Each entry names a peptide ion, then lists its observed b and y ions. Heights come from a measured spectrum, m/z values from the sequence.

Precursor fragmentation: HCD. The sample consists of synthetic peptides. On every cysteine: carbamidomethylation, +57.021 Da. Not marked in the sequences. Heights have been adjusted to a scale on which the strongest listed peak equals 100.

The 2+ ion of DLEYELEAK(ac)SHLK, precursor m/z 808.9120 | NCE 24
147.113 : 17 [y1]
229.118 : 53 [b2]
260.197 : 20 [y2]
358.161 : 85 [b3]
397.256 : 7 [y3]
484.288 : 60 [y4]
521.224 : 29 [b4]
630.335 : 88 [y10^2]
650.267 : 49 [b5]
654.393 : 48 [y5]
694.856 : 89 [y11^2]
725.430 : 72 [y6]
751.398 : 17 [y12^2]
763.351 : 32 [b6]
854.473 : 100 [y7]
892.393 : 21 [b7]
963.431 : 17 [b8]
967.557 : 92 [y8]
1096.600 : 94 [y9]
1133.536 : 6 [b9]
1259.663 : 73 [y10]
1357.627 : 7 [b11]
1388.706 : 19 [y11]
1470.711 : 21 [b12]

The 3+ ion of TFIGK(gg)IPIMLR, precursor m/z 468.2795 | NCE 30
175.119 : 7 [y1]
249.123 : 25 [b2]
288.203 : 2 [y2]
315.194 : 23 [y5^2]
362.207 : 3 [b3]
419.243 : 22 [y3]
492.805 : 2 [y7^2]
521.315 : 10 [y8^2]
532.328 : 15 [y4]
577.858 : 3 [y9^2]
629.380 : 100 [y5]
661.367 : 8 [b5]
742.464 : 12 [y6]
774.451 : 3 [b6]
984.588 : 1 [b8]
1041.624 : 4 [y8]

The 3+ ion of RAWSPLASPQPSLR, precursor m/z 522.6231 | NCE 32
175.119 : 7 [y1]
236.648 : 5 [y4^2]
251.132 : 1 [b4^2]
288.203 : 2 [y2]
299.658 : 21 [b5^2]
349.203 : 37 [y6^2]
356.200 : 5 [b6^2]
375.235 : 4 [y3]
391.719 : 4 [b7^2]
392.719 : 6 [y7^2]
414.225 : 3 [b3]
435.235 : 3 [b8^2]
472.288 : 100 [y4]
501.257 : 55 [b4]
598.310 : 1 [b5]
600.346 : 14 [y5]
697.399 : 75 [y6]
711.394 : 44 [b6]
782.431 : 29 [b7]
784.431 : 22 [y7]
855.468 : 22 [y8]
869.463 : 25 [b8]
968.552 : 2 [y9]

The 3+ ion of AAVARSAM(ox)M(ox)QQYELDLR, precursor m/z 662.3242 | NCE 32
143.081 : 20 [b2]
175.119 : 14 [y1]
242.150 : 16 [b3]
288.203 : 100 [y2]
387.700 : 9 [b8^2]
403.230 : 11 [y3]
461.218 : 4 [b9^2]
469.288 : 9 [b5]
516.314 : 23 [y4]
525.247 : 10 [b10^2]
556.320 : 4 [b6]
589.276 : 10 [b11^2]
627.357 : 24 [b7]
645.357 : 39 [y5]
774.393 : 29 [b8]
808.420 : 76 [y6]
836.893 : 3 [y13^2]
872.411 : 11 [y14^2]
921.428 : 10 [b9]
921.945 : 15 [y15^2]
936.479 : 29 [y7]
1049.487 : 9 [b10]
1064.537 : 7 [y8]

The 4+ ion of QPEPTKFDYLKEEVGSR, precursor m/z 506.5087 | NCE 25
319.172 : 23 [y3]
402.714 : 6 [y7^2]
418.241 : 6 [y4]
448.226 : 3 [y11^3]
459.256 : 10 [y8^2]
490.924 : 6 [y12^3]
524.607 : 6 [y13^3]
540.788 : 26 [y9^2]
547.283 : 6 [y5]
553.262 : 3 [b5]
556.958 : 100 [y14^3]
598.301 : 23 [y10^2]
599.972 : 10 [y15^3]
671.836 : 16 [y11^2]
676.326 : 10 [y6]
735.883 : 3 [y12^2]

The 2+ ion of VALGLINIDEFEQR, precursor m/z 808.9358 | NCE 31
171.113 : 23 [b2]
175.119 : 19 [y1]
284.197 : 15 [b3]
303.178 : 12 [y2]
341.218 : 34 [b4]
432.220 : 10 [y3]
454.302 : 22 [b5]
579.289 : 13 [y4]
708.331 : 21 [y5]
823.358 : 44 [y6]
936.442 : 26 [y7]
1050.485 : 100 [y8]
1163.569 : 75 [y9]
1276.653 : 14 [y10]
1333.675 : 32 [y11]
1446.759 : 6 [y12]

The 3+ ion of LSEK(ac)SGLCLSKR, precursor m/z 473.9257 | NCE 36
175.119 : 29 [y1]
201.123 : 10 [b2]
252.169 : 1 [y4^2]
303.214 : 8 [y2]
332.184 : 14 [y5^2]
388.726 : 6 [y6^2]
390.246 : 40 [y3]
417.237 : 12 [y7^2]
460.753 : 31 [y8^2]
503.330 : 40 [y4]
545.805 : 31 [y9^2]
610.327 : 6 [y10^2]
644.325 : 4 [b6]
653.843 : 15 [y11^2]
663.361 : 68 [y5]
776.445 : 16 [y6]
833.466 : 54 [y7]
920.498 : 100 [y8]
1090.604 : 15 [y9]

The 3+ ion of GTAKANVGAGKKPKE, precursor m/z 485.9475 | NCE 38
148.060 : 44 [y1]
159.076 : 30 [b2]
276.155 : 36 [y2]
343.713 : 14 [y6^2]
373.208 : 100 [y3]
407.743 : 31 [y8^2]
429.246 : 21 [b5]
501.303 : 40 [y4]
514.298 : 13 [y10^2]
543.289 : 78 [b6]
549.817 : 25 [y11^2]
613.864 : 18 [y12^2]
649.383 : 13 [y13^2]
686.420 : 39 [y6]
699.378 : 10 [b8]
757.457 : 19 [y7]
814.478 : 64 [y8]
913.547 : 10 [y9]

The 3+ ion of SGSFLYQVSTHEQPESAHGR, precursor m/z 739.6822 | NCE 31
145.061 : 14 [b2]
175.119 : 7 [y1]
232.093 : 29 [b3]
232.140 : 12 [y2]
369.199 : 10 [y3]
377.186 : 6 [y7^2]
379.161 : 14 [b4]
440.236 : 5 [y4]
492.245 : 14 [b5]
527.268 : 19 [y5]
574.266 : 20 [y10^2]
624.789 : 7 [y11^2]
655.309 : 2 [b6]
656.311 : 7 [y6]
668.305 : 36 [y12^2]
668.812 : 19 [b12^2]
717.840 : 34 [y13^2]
753.364 : 88 [y7]
781.869 : 29 [y14^2]
845.889 : 12 [b15^2]
863.401 : 100 [y15^2]
881.422 : 25 [y8]
882.436 : 12 [b8]
919.943 : 37 [y16^2]
993.453 : 12 [b18^2]
1010.465 : 30 [y9]
1036.993 : 5 [y18^2]
1147.524 : 17 [y10]
1248.572 : 11 [y11]
1335.604 : 18 [y12]
1336.617 : 12 [b12]
1434.672 : 6 [y13]